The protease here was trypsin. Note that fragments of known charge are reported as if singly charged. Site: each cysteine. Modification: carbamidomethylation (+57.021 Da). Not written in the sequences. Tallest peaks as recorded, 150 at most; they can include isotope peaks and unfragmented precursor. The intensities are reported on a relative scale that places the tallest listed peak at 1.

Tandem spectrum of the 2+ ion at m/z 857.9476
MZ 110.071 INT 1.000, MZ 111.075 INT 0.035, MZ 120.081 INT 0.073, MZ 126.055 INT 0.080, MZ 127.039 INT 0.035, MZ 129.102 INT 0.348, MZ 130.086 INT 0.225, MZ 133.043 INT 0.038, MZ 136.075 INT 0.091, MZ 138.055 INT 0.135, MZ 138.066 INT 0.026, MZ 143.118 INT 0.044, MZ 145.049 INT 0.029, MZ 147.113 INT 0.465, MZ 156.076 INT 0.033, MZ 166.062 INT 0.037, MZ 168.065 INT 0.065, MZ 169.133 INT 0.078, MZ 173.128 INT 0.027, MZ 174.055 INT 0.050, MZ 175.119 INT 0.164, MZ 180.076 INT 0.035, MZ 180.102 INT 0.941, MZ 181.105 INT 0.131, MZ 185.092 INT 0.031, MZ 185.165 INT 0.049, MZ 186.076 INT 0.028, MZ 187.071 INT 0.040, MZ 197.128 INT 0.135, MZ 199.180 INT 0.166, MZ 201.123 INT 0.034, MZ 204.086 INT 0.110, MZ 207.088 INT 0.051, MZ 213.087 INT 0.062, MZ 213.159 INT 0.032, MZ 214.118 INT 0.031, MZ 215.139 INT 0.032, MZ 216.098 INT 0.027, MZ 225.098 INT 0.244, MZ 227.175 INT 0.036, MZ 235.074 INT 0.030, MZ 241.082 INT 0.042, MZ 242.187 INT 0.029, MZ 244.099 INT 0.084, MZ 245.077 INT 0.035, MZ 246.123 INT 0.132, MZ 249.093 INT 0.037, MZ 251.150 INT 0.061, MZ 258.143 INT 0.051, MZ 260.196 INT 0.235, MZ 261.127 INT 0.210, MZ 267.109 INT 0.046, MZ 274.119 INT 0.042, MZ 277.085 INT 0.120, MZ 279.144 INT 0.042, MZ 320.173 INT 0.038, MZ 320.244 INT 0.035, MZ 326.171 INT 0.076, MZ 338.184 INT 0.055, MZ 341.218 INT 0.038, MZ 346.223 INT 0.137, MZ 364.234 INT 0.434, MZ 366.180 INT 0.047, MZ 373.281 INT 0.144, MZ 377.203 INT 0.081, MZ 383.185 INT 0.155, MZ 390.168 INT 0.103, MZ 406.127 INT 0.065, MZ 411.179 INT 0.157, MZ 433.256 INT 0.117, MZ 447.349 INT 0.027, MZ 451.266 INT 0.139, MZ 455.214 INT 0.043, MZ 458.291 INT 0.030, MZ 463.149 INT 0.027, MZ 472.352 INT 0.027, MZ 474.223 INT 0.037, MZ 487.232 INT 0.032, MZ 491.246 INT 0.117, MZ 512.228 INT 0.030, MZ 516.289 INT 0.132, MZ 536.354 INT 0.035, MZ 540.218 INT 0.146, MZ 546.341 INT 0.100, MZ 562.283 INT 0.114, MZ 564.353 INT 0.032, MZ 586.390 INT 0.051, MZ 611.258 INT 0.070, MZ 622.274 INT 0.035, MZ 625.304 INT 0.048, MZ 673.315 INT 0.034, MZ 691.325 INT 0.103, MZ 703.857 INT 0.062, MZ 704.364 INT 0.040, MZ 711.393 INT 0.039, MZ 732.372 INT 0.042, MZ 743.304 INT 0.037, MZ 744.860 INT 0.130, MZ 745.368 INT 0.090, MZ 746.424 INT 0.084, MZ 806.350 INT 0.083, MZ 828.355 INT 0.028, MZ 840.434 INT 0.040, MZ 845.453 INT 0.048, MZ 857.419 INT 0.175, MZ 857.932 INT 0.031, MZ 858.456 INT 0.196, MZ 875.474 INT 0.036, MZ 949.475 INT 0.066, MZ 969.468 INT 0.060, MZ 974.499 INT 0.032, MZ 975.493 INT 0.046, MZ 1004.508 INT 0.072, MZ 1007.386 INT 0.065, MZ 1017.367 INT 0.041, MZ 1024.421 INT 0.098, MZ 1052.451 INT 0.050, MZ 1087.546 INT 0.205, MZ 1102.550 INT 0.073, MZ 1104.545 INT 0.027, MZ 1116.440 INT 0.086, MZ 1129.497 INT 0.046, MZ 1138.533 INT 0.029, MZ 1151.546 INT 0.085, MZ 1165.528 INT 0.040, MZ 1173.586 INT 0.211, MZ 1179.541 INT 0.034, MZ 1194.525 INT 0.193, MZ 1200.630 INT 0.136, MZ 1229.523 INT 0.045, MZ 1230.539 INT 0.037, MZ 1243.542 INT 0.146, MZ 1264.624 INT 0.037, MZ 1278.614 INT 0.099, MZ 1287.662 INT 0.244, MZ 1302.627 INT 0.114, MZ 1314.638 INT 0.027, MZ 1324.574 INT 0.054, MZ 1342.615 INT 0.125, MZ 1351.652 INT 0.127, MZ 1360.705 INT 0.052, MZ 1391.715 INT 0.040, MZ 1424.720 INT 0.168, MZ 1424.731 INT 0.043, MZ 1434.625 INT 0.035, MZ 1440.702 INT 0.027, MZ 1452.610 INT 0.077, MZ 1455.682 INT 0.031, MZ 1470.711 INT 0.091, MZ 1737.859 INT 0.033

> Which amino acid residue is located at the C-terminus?
The residue is lysine (K).

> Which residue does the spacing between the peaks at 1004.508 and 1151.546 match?
It works out to 147.038, which fits methionine (M) with oxidation (residue mass 147.035).

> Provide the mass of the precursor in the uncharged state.
In daltons, 1713.881, from (m/z − 1.00728) × 2.

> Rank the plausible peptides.
1. LIHSIM[+15.9949]EECGGVLIK 99%

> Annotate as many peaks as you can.
y1 (147.113), y2 (260.196), y3 (373.281), y4 (472.352), y6 (586.390), y7 (746.424), y8 (875.474), y9 (1004.508), y10 (1151.546), y11 (1264.624), y12 (1351.652), y13++ (744.860), b2 (227.175), b3 (364.234), b4 (451.266), b5 (564.353), b6 (711.393), b7 (840.434), b8 (969.468), b9 (1129.497), b11 (1243.542), b11++ (622.274), b12 (1342.615), b13 (1455.682), y1-H2O (129.102), y1-NH3 (130.086), y2-H2O (242.187), y10-CH4SO (1087.546), y11-CH4SO (1200.630), y12-CH4SO (1287.662), y13-CH4SO (1424.720), y13-H2O (1470.711), b3-H2O (346.223), b4-H2O (433.256), b5-H2O (546.341), b11-CH4SO (1179.541), b12-CH4SO (1278.614), a2 (199.180), a5 (536.354), internal GGV (214.118), internal IHS-H2O (320.173), internal IHS (338.184), internal IM[+15.9949]E (390.168), internal M[+15.9949]EE (406.127), imm H (110.071), imm C(cam) (133.043), imm H M+1 (111.075), y13++ M+1 (745.368)

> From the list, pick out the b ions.
b2, b3, b4, b5, b6, b7, b8, b9, b11, b12 and b13.

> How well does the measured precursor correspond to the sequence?
The error is +0.7 ppm, given a calculated m/z of 857.9470.